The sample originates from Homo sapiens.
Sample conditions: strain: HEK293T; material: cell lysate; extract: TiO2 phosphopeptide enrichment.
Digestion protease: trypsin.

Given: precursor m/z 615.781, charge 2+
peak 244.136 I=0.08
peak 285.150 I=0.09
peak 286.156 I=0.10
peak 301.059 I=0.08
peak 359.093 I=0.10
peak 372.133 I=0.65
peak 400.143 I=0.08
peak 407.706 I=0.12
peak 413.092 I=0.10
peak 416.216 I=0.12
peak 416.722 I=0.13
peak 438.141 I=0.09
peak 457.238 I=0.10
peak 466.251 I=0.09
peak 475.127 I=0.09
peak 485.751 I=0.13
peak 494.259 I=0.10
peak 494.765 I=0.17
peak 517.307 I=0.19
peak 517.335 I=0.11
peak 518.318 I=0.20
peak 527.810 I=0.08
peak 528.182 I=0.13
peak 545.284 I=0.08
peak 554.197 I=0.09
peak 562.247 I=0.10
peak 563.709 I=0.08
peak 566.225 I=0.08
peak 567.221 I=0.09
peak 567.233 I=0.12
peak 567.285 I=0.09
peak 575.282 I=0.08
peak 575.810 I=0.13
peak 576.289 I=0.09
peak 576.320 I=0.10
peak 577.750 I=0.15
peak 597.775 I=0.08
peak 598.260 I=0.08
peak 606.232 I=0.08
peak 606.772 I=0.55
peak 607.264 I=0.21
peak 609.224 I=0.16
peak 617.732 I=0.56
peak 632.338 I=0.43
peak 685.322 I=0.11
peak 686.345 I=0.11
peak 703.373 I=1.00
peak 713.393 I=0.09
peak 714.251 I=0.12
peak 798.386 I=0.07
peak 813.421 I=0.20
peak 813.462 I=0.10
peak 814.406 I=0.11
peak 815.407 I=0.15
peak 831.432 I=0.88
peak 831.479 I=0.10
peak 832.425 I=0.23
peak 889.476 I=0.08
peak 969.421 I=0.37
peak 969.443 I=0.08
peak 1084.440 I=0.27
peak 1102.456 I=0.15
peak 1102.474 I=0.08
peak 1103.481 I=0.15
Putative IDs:
* Y(ph)GVQADRVDK (confidence 0.99)
Modifications: phosphorylation on Y1
Molecular formula: C49H80N15O20P
Explained intensity: 53%
Cleavages seen: 8 of 9
Residues whose order the peaks leave open: R7-V8
Interpreted peaks: [(301.059, "b2"), (372.133, "a3"), (407.706, "y7-NH3^2"), (416.216, "y7^2"), (457.238, "y8-NH3^2"), (485.751, "y9-NH3^2"), (494.259, "y9^2"), (517.307, "y4"), (528.182, "b4"), (606.772, "precursor-H2O^2"), (607.264, "precursor-NH3^2"), (632.338, "y5"), (686.345, "y6-NH3"), (703.373, "y6"), (714.251, "b6"), (813.421, "y7-H2O"), (814.406, "y7-NH3"), (831.432, "y7"), (969.421, "b8"), (1084.440, "b9")]